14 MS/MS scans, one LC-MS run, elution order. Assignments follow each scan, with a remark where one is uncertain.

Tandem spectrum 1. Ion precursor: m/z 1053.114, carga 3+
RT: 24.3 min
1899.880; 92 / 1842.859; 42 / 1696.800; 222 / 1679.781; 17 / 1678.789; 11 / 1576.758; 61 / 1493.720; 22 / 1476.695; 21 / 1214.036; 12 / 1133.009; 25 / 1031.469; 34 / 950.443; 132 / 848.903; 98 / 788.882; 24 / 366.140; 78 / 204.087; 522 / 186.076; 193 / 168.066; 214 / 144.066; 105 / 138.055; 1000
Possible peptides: no peptide assigned

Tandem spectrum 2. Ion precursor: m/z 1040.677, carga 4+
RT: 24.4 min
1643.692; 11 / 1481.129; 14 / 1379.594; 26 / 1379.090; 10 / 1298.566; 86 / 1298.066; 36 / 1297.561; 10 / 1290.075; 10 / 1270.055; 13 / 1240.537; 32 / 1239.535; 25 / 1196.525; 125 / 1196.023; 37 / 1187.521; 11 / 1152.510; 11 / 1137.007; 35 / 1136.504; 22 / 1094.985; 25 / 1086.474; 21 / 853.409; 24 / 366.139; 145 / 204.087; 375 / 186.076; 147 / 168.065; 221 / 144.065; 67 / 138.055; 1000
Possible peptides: unknown

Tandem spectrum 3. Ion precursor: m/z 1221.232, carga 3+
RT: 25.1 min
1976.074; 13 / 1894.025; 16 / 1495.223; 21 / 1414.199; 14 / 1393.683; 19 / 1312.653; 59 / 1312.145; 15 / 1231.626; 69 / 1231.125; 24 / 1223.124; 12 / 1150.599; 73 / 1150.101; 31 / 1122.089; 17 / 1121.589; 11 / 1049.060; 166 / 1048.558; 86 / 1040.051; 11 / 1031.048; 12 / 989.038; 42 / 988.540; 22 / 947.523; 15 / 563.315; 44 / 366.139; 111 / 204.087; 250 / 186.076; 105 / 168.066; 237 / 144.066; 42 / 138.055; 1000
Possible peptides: unidentified

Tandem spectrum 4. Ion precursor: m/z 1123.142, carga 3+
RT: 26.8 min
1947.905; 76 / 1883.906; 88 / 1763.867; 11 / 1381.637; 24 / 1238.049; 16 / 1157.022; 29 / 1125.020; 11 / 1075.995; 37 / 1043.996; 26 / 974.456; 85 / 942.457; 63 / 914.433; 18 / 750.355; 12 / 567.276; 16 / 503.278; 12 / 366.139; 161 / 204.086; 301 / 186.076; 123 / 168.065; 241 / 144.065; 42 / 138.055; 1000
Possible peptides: not identified

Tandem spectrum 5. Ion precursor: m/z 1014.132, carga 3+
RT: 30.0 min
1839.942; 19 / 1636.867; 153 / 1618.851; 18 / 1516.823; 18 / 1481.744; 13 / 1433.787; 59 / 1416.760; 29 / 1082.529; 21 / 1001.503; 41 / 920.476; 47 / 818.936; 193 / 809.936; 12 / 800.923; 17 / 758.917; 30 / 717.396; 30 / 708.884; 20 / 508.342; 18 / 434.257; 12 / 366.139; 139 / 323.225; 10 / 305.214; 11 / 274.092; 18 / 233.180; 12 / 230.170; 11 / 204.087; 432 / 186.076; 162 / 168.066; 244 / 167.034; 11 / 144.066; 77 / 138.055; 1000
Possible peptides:
#1 (+304.21)-ENGSFSGK(+304.21) with an N-glycan of about 1607 Da, composition not settled (90%)
Assignments: 138.055 = ox HexNAc fragment | 144.066 = ox HexNAc fragment | 168.066 = ox HexNAc-2H2O | 186.076 = ox HexNAc-H2O | 204.087 = ox HexNAc | 305.214 = tag ion | 366.139 = ox HexHexNAc | 434.257 = b1 | 508.342 = y2 | 717.396 = Y0(2+) | 818.936 = Y1(2+) | 920.476 = Y2(2+) | 1001.503 = Y3(2+) | 1082.529 = Y4(2+) | 1433.787 = Y0 | 1636.867 = Y1 | 1839.942 = Y2

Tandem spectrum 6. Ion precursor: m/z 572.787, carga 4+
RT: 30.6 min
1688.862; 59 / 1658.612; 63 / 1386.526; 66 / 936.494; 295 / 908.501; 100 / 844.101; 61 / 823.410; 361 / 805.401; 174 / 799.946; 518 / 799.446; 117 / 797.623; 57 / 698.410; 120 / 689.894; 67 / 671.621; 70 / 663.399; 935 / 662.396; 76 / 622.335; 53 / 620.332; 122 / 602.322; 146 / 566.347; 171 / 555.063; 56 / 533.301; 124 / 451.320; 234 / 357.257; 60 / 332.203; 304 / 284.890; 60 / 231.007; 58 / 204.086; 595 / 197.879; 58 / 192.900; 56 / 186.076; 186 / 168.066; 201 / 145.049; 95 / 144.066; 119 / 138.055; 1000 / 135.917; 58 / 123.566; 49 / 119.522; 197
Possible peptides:
#1 (+304.21)-N(+892.32)NSIPDK(+304.21) (90%)
Calculated monoisotopic mass: 2287.1187 Da; Order not fixed by the main ion series: N1-N2
Assignments: 138.055 = ox HexNAc fragment | 144.066 = ox HexNAc fragment | 168.066 = ox HexNAc-2H2O | 186.076 = ox HexNAc-H2O | 204.086 = ox HexNAc | 332.203 = y3(2+) | 451.320 = y1 | 533.301 = b2 | 566.347 = y2 | 602.322 = b3-18 | 620.332 = b3 | 663.399 = y3 | 698.410 = Y0(2+) | 799.946 = Y1(2+)

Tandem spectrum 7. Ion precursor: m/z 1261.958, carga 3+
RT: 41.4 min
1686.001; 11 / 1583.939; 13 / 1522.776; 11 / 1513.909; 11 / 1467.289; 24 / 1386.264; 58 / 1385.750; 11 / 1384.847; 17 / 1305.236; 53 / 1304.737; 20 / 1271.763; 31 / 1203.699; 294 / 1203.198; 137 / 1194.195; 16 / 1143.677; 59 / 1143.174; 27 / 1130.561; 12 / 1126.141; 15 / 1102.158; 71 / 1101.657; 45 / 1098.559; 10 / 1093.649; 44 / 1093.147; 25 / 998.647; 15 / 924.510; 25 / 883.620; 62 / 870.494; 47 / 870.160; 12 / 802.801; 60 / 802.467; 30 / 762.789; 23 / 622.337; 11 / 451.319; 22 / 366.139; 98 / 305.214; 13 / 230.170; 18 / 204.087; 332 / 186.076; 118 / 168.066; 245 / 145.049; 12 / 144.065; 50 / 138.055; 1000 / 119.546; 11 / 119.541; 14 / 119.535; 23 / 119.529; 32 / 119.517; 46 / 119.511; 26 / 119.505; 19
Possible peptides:
#1 (+304.21)-N(+1581.56)VTAQIC(+57.02)IDK(+304.21)K(+304.21) (90%)
Calculated monoisotopic mass: 3782.8574 Da; Order not fixed by the main ion series: N1-T3, A4-Q5, C7-I8
Assignments: 138.055 = ox HexNAc fragment | 144.065 = ox HexNAc fragment | 168.066 = ox HexNAc-2H2O | 186.076 = ox HexNAc-H2O | 204.087 = ox HexNAc | 305.214 = tag ion | 366.139 = ox HexHexNAc | 451.319 = y1 | 802.467 = Y1(3+) | 802.801 = Y1(3+) isotope | 870.160 = Y2(3+) | 883.620 = y2 | 998.647 = y3 | 1101.657 = Y0(2+) | 1102.158 = Y0(2+) isotope | 1203.198 = Y1(2+) | 1203.699 = Y1(2+) isotope | 1271.763 = y5 | 1304.737 = Y2(2+) | 1305.236 = Y2(2+) isotope | 1384.847 = y6 | 1385.750 = Y3(2+) | 1583.939 = y8

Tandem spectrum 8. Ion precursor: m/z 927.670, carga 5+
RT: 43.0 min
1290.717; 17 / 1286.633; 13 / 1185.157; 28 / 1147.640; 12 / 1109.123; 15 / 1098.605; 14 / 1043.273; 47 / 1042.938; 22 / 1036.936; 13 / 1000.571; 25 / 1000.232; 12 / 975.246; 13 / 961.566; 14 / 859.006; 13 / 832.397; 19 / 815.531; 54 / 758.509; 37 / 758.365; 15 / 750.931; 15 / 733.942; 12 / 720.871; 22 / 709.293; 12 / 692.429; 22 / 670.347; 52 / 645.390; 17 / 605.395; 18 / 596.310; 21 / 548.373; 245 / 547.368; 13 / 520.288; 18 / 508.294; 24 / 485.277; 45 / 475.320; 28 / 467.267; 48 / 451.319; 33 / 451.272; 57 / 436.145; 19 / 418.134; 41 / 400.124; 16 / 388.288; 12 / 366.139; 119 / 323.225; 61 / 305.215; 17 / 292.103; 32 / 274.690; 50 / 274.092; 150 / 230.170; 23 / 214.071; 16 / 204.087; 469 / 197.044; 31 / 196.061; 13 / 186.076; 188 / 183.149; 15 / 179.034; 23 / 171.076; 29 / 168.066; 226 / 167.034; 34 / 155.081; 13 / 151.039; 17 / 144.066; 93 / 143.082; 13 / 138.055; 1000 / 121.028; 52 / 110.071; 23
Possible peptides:
#1 (+304.21)-K(+304.21)LHINHNN(+1710.60)LTESVGPLPK(+304.21) (90%)
Calculated monoisotopic mass: 4633.3202 Da; Order not fixed by the main ion series: K1-V13, P15-L16
Assignments: 110.071 = imm H | 138.055 = ox HexNAc fragment | 144.066 = ox HexNAc fragment | 155.081 = GP internal | 168.066 = ox HexNAc-2H2O | 186.076 = ox HexNAc-H2O | 204.087 = ox HexNAc | 274.092 = ox NeuAc-H2O | 274.690 = y2(2+) | 292.103 = ox NeuAc | 305.215 = tag ion | 366.139 = ox HexHexNAc | 451.319 = y1 | 548.373 = y2 | 758.509 = y4 | 815.531 = y5 | 975.246 = Y0(3+) | 1042.938 = Y1(3+) | 1043.273 = Y1(3+) isotope

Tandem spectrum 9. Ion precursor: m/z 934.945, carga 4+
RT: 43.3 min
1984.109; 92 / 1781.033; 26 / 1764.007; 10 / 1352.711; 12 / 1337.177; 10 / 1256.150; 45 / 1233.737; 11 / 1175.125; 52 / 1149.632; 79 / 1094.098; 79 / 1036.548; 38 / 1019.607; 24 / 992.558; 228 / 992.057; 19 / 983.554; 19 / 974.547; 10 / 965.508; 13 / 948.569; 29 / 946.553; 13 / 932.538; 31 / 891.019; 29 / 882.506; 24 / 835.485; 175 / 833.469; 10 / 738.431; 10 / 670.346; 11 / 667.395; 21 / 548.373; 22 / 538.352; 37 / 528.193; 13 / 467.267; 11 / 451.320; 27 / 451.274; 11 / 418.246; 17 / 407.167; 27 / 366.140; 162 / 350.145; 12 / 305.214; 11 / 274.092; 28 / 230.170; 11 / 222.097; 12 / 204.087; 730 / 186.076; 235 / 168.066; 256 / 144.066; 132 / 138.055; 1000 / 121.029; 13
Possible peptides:
#1 (+304.21)-NETLALPAESK(+304.21) with an N-glycan of about 1956 Da, composition not settled (90%)
Assignments: 138.055 = ox HexNAc fragment | 144.066 = ox HexNAc fragment | 168.066 = ox HexNAc-2H2O | 186.076 = ox HexNAc-H2O | 204.087 = ox HexNAc | 305.214 = tag ion | 366.140 = ox HexHexNAc | 418.246 = y5(2+) | 451.320 = y1 | 528.193 = ox Hex2HexNAc | 538.352 = y2 | 667.395 = y3 | 738.431 = y4 | 833.469 = b5 | 835.485 = y5 | 891.019 = Y0(2+) | 946.553 = b6 | 948.569 = y6 | 992.558 = Y1(2+) | 1019.607 = y7 | 1094.098 = Y2(2+) | 1175.125 = Y3(2+) | 1233.737 = y9 | 1256.150 = Y4(2+) | 1337.177 = Y5(2+) | 1781.033 = Y0 | 1984.109 = Y1

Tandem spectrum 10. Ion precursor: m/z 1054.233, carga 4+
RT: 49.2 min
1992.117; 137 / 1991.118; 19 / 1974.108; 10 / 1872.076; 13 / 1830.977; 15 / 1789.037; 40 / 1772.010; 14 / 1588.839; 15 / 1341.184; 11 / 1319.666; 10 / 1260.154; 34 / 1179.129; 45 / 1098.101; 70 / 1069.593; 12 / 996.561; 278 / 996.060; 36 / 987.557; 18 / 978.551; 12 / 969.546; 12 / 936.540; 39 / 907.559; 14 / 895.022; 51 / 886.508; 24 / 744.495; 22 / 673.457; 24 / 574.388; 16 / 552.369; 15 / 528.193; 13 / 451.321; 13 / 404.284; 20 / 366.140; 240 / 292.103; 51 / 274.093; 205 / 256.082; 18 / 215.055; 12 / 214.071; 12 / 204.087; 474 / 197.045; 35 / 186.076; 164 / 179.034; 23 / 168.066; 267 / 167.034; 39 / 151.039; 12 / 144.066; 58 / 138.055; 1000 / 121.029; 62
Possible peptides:
#1 (+304.21)-VGLVAYSN(+2424.87)ETK(+304.21) (90%)
Calculated monoisotopic mass: 4212.8950 Da; Order not fixed by the main ion series: G2-L3, S7-E9
Assignments: 138.055 = ox HexNAc fragment | 144.066 = ox HexNAc fragment | 168.066 = ox HexNAc-2H2O | 186.076 = ox HexNAc-H2O | 204.087 = ox HexNAc | 274.093 = ox NeuAc-H2O | 292.103 = ox NeuAc | 366.140 = ox HexHexNAc | 404.284 = b1 | 451.321 = y1 | 528.193 = ox Hex2HexNAc | 552.369 = y2 | 574.388 = b3 | 673.457 = b4 | 744.495 = b5 | 895.022 = Y0(2+) | 907.559 = b6 | 996.561 = Y1(2+) | 1069.593 = Y1+Fuc(2+) | 1098.101 = Y2(2+) | 1179.129 = Y3(2+) | 1260.154 = Y4(2+) | 1341.184 = Y5(2+) | 1789.037 = Y0 | 1992.117 = Y1

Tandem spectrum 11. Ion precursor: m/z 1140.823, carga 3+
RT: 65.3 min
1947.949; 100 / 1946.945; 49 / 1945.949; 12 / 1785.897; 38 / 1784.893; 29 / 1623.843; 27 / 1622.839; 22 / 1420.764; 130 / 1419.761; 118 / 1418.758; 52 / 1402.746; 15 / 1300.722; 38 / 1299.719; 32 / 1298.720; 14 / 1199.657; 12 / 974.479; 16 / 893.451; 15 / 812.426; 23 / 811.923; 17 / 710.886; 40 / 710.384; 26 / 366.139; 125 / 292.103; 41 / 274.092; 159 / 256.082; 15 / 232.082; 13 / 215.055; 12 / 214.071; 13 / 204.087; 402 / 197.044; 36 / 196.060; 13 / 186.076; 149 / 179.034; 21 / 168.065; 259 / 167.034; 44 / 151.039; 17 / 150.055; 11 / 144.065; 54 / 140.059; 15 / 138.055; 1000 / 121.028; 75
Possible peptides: no reliable match

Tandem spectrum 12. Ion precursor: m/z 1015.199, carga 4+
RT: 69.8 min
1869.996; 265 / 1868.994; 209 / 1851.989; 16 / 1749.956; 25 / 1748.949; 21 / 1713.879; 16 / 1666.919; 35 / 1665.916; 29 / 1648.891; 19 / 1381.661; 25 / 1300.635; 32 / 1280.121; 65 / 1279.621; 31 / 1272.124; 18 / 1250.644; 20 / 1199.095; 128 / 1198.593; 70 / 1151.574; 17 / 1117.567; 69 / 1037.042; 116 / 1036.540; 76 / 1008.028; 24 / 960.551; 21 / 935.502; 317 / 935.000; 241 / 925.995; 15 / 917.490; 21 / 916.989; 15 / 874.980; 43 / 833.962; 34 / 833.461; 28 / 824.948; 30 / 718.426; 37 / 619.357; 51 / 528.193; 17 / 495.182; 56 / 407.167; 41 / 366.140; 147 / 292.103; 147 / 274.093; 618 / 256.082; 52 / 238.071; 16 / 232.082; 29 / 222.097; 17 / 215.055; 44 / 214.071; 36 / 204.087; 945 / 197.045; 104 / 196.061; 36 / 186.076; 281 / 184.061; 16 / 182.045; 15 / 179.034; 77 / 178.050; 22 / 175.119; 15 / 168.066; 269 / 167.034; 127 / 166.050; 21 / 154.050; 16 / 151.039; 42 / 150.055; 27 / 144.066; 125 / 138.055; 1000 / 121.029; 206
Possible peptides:
#1 (+304.21)-N(+2391.86)ASEIEVPFVTR (90%)
Calculated monoisotopic mass: 4056.7627 Da; Order not fixed by the main ion series: N1-E4, I5-E6, P8-T11
Assignments: 138.055 = ox HexNAc fragment | 144.066 = ox HexNAc fragment | 168.066 = ox HexNAc-2H2O | 175.119 = y1 | 186.076 = ox HexNAc-H2O | 204.087 = ox HexNAc | 274.093 = ox NeuAc-H2O | 292.103 = ox NeuAc | 366.140 = ox HexHexNAc | 528.193 = ox Hex2HexNAc | 619.357 = y5 | 718.426 = y6 | 833.461 = Y0(2+) | 833.962 = Y0(2+) isotope | 935.000 = Y1(2+) | 935.502 = Y1(2+) isotope | 960.551 = y8 | 1008.028 = Y1+Fuc(2+) | 1036.540 = Y2(2+) | 1037.042 = Y2(2+) isotope | 1117.567 = Y3(2+) | 1198.593 = Y4(2+) | 1199.095 = Y4(2+) isotope | 1279.621 = Y5(2+) | 1280.121 = Y5(2+) isotope | 1665.916 = Y0 | 1666.919 = Y0 isotope | 1868.994 = Y1 | 1869.996 = Y1 isotope

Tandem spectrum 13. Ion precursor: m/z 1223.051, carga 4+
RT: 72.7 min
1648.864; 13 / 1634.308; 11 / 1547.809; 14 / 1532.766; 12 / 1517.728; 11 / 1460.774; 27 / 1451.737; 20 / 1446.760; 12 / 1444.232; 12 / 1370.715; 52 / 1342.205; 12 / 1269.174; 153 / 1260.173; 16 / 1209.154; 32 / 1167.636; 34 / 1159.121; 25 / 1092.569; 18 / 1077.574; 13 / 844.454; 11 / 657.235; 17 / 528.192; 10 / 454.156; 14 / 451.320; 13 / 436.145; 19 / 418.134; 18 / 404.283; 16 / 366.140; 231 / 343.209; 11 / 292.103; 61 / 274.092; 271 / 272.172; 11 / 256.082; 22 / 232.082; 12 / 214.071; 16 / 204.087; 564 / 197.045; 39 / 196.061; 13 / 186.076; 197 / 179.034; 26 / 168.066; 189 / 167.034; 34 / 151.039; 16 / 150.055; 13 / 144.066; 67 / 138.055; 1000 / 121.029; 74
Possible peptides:
#1 (+304.21)-GPN(+2553.91)LTSPASITFTTGLEAPR selected as M+1 (90%)
Calculated monoisotopic mass: 4887.1649 Da; Order not fixed by the main ion series: G1-L4, P7-I10, T11-F12, T13-E17, P19-R20
Assignments: 138.055 = ox HexNAc fragment | 144.066 = ox HexNAc fragment | 168.066 = ox HexNAc-2H2O | 186.076 = ox HexNAc-H2O | 204.087 = ox HexNAc | 272.172 = y2 | 274.092 = ox NeuAc-H2O | 292.103 = ox NeuAc | 343.209 = y3 | 366.140 = ox HexHexNAc | 528.192 = ox Hex2HexNAc | 657.235 = ox HexHexNAcNeuAc | 844.454 = y8 | 1092.569 = y10 | 1167.636 = Y0(2+) | 1269.174 = Y1(2+) | 1342.205 = Y1+Fuc(2+) | 1370.715 = Y2(2+) | 1451.737 = Y3(2+) | 1460.774 = y14 | 1532.766 = Y4(2+) | 1547.809 = y15 | 1648.864 = y16

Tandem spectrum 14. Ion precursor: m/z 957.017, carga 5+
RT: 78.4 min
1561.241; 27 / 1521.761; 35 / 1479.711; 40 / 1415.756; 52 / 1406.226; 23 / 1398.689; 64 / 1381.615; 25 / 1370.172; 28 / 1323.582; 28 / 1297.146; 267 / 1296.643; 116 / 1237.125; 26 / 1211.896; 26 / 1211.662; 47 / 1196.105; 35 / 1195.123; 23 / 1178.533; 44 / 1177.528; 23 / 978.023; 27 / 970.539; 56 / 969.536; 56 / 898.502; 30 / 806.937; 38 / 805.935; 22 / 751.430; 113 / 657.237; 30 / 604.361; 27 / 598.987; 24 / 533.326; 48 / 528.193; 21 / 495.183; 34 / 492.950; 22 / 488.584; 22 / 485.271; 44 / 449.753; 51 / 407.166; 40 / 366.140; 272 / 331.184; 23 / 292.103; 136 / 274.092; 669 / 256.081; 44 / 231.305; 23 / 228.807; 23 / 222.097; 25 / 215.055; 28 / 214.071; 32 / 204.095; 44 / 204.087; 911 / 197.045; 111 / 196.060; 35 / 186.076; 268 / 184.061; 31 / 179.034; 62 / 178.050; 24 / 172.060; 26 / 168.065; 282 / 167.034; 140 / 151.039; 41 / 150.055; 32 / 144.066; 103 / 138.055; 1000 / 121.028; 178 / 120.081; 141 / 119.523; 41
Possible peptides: no reliable match

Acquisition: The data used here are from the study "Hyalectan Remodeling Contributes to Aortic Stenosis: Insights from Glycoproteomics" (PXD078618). Organism of origin: Homo sapiens. Guanidine HCl extracts of valve leaflets; reduction, alkylation, trypsin/LysC digestion, C18 cleanup, TMTpro 16plex labelling, HILIC-Z glycopeptide enrichment into 16 fractions; nanoLC C18 on Orbitrap Ascend with HCD-alt-EThcD. Digestion protease: trypsin. Instrument = Orbitrap Ascend; fragmentation = HCD.